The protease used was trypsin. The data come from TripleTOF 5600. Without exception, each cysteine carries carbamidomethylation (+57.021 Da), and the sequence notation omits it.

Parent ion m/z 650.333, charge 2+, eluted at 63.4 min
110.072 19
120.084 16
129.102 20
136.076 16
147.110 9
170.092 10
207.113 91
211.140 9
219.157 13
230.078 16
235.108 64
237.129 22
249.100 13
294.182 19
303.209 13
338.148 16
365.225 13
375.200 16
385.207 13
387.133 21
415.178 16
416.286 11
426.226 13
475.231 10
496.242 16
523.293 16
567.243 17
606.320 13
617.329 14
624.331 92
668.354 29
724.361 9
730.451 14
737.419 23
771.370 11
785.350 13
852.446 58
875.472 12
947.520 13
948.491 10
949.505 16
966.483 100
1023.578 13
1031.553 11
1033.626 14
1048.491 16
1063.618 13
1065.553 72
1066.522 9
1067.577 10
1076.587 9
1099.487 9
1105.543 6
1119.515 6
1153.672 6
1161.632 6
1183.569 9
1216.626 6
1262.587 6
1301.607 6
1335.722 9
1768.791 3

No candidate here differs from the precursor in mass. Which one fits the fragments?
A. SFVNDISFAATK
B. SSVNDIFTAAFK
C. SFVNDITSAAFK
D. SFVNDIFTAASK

Select C (SFVNDITSAAFK).

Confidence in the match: firm
Fragment assignments: 966.48 y9, 624.33 y6, 207.11 a2, 1065.55 y10, 235.11 b2, 852.45 y8, 737.42 y7, 129.10 y1-H2O, 294.18 y2, 230.08 internal ND, 523.29 y5, 365.23 y3, 606.32 y6-H2O, 475.23 y9-NH3++, 948.49 y9-H2O